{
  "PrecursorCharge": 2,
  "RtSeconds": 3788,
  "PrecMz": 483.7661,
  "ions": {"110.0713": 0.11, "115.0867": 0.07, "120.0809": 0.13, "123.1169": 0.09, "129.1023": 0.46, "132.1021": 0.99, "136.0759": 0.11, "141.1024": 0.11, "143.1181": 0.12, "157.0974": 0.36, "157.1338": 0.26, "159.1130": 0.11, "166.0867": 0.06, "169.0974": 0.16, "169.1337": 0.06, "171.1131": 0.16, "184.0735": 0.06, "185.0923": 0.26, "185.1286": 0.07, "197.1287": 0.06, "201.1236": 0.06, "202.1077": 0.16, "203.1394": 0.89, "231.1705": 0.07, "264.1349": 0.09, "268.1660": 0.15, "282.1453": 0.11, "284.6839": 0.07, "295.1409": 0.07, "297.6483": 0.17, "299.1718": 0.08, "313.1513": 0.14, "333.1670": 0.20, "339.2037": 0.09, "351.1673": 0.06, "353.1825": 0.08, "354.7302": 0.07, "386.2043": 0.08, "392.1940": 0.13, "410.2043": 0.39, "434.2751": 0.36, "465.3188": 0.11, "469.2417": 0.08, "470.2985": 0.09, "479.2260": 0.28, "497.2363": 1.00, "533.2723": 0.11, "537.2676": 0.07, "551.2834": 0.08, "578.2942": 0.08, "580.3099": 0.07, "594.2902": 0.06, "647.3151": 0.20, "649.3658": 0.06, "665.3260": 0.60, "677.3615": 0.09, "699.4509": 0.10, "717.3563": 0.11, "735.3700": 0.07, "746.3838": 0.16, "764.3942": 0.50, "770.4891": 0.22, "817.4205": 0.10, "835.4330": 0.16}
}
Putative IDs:
1. SPPSQPAVAL (0.99)
Theoretical neutral mass: 965.5182 Da
Share of listed intensity explained: 65%
Bond coverage: 7 of 9
Protein: Histone deacetylase complex subunit SAP130 (SAP130, Q9H0E3)
Residues: 732-741
Taxon: Homo sapiens
Measured neutral mass: 965.518 Da
Order taken from the database: S1-P2, S4-Q5
Assigned peaks:
| m/z | ion |
|---|---|
| 132.1021 | y1 |
| 203.1394 | y2 |
| 470.2985 | y5 |
| 185.0923 | b2 |
| 282.1453 | b3 |
| 497.2363 | b5 |
| 594.2902 | b6 |
| 665.3260 | b7 |
| 764.3942 | b8 |
| 835.4330 | b9 |
| 185.1286 | y2-H2O |
| 264.1349 | b3-H2O |
| 351.1673 | b4-H2O |
| 479.2260 | b5-H2O |
| 647.3151 | b7-H2O |
| 746.3838 | b8-H2O |
| 817.4205 | b9-H2O |
| 157.0974 | a2 |
| 469.2417 | a5 |
| 141.1024 | PA-CO internal |
| 143.1181 | AV-CO internal |
| 169.0974 | PA internal |
| 171.1131 | AV internal |
| 268.1660 | PAV internal |
| 295.1409 | PSQ-H2O internal |
| 313.1513 | PSQ internal |
| 339.2037 | PAVA internal |
| 410.2043 | PPSQ internal |
| 578.2942 | PPSQPA internal |
| 580.3099 | PSQPAV internal |

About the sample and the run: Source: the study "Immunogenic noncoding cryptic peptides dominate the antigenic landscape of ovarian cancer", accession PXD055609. Sample species: Homo sapiens. Recorded for this sample: clinical group: metastatic ovarian cancer; extract: HLA class I immunopeptidome. Which protease was used? None; the peptides were measured undigested. The measurements used Orbitrap Eclipse as the mass spectrometer and HCD for fragmentation.